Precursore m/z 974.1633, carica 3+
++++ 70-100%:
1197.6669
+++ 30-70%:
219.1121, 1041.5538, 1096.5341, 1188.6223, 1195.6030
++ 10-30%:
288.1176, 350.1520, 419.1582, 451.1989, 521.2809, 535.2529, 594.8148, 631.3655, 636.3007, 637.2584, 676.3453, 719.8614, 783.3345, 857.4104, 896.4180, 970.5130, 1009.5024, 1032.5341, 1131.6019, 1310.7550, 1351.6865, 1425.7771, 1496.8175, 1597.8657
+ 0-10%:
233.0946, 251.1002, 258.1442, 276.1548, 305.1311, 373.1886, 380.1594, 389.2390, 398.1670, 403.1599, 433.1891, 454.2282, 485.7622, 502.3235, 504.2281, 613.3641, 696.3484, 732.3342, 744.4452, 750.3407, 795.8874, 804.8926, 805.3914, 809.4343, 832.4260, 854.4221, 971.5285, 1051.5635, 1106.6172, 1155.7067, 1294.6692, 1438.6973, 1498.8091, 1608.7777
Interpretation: RTEIIEDLAFYSSTVVSLLM(ox)TC(cam)VEK (prob. 99%)
Precursor error: +2.4 ppm
Organism: Homo sapiens
Order not fixed by the main ion series: R1-I5, E6-L8, S13-T14, C22-V23, E24-K25
Marked peaks: 276.1548 y2 | 535.2529 y4 | 636.3007 y5 | 783.3345 y6 | 896.4180 y7 | 1009.5024 y8 | 1096.5341 y9 | 1195.6030 y10 | 1294.6692 y11 | 613.3641 b5 | 970.5130 b8 | 485.7622 b8++ | 1041.5538 b9 | 521.2809 b9++ | 1188.6223 b10 | 594.8148 b10++ | 1351.6865 b11 | 676.3453 b11++ | 719.8614 b12++ | 258.1442 y2-H2O | 832.4260 y7-CH4SO | 1032.5341 y9-CH4SO | 1131.6019 y10-CH4SO | 1608.7777 b14-H2O | 804.8926 b14-H2O++ | 805.3914 b14-NH3++ | 854.4221 b15-H2O++ | 219.1121 internal-AF | 233.0946 internal-YS-H2O | 251.1002 internal-YS | 380.1594 internal-FYS-H2O | 398.1670 internal-FYS | 971.5285 b8 iso1

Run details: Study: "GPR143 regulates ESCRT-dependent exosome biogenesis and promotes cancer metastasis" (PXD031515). The sample derives from Homo sapiens. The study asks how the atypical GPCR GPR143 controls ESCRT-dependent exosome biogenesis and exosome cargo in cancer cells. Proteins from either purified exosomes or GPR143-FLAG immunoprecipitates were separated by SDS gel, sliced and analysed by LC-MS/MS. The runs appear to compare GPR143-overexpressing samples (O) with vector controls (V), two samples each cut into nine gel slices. Mass spectrometer: Q Exactive.